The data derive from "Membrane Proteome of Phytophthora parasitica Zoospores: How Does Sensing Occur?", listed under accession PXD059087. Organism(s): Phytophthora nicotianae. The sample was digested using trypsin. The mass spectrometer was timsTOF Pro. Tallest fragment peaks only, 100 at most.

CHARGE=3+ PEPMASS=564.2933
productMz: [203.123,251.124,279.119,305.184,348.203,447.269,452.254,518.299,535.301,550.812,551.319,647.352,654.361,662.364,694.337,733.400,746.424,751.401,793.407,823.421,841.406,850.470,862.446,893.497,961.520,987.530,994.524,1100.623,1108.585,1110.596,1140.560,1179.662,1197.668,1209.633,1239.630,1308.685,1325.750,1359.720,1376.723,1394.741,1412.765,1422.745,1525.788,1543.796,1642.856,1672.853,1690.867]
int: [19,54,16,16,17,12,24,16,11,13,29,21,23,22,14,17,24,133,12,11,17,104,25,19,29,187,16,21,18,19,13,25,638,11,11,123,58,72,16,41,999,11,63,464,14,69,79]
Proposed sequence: FMSQPLHVAEVFTGK
Estimated confidence: 0.99
Mods: none
Monoisotopic mass: 1689.8549 Da
Precursor neutral mass: 1689.858 Da
Order taken from the database: S3-Q4, A9-E10, T13-K15
Peak labels: 1412.765 y13 | 1197.668 y11 | 1543.796 y14 | 987.530 y9 | 751.401 y7 | 1308.685 y12-17 | 850.470 y8 | 1690.867 parent | 1525.788 y14-18 | 251.124 a2 | 1394.741 y13-18 | 551.319 y5 | 1179.662 y11-18 | 452.254 y4 | 654.361 y12-18(2+) | 662.364 y6-18 | 1100.623 y10 | 647.352 int. PLHVAE | 348.203 int. PLH | 841.406 b7 | 733.400 y7-18 | 279.119 b2 | 305.184 y3 | 1140.560 b10 | 550.812 y10(2+) | 1239.630 b11